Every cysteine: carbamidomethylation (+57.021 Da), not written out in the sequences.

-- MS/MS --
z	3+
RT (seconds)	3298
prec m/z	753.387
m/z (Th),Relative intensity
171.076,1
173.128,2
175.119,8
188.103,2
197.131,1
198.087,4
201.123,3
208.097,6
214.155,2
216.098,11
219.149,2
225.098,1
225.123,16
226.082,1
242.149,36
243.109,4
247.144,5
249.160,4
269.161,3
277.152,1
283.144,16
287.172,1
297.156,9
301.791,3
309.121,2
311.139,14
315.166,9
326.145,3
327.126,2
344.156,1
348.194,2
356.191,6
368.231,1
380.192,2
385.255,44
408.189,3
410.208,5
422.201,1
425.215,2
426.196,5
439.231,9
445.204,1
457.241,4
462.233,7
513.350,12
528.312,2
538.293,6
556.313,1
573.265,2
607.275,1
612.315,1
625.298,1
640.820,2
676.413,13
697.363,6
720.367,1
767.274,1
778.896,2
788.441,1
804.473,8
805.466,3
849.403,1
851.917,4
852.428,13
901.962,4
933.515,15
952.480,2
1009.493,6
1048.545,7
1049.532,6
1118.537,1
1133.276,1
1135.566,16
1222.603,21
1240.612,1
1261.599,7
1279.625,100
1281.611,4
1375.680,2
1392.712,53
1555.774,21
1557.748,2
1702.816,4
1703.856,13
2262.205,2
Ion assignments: y1+ +R (175.119) | y3+ +PI (385.255) | y4+ +K (513.350) | y5+ +Y (676.413) | y6+ +Q (804.473) | y7+ +E (933.515) | y8+ +D (1048.545) | y9+ +S (1135.566) | y10+ +S (1222.603) | y11+ +G (1279.625) | y12+ +L (1392.712) | y13+ +Y (1555.774) | y14++ +F (851.917) | b2+ +LQ (242.149) | b3+ +N (356.191) | b4+ +T (457.241) | b5+ +V (556.313) | y3-NH3+ (368.231) | y9-NH3+ (1118.537) | y12-NH3+ (1375.680) | b2-NH3+ (225.123) | b4-H2O+ (439.231) | b5-H2O+ (538.293) | a2+ (214.155) | a5+ (528.312) | int TV-CO (173.128) | int NT-CO (188.103) | int NT-H2O (198.087) | int TV (201.123) | int NT (216.098) | int VF-CO (219.149) | int QN (243.109) | int VF (247.144) | int YL-CO (249.160) | int YL (277.152) | int FY-CO (283.144) | int NTV-H2O (297.156) | int FY (311.139) | int NTV (315.166) | int QNT-H2O (326.145) | int QNT (344.156) | int TVF (348.194) | int VFY (410.208) | int NTVF (462.233)
Ranking: {"LQNTVFYLGSSDEQYKPIR": "high"}
Mods: none
Monoisotopic mass: 2257.1379 Da
Matched intensity: 81%
Bonds covered: 16 of 18
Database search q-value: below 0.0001

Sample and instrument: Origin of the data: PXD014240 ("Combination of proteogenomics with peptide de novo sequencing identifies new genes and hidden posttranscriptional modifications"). Derived from Sordaria macrospora. Sample conditions: strain: R19027 (wild type); genotype: wild type; genome: PRJNA391581; material: mycelium; time: 7 days; medium: BMM liquid medium; method: trypsin digestion, pH 8. Protease used: trypsin.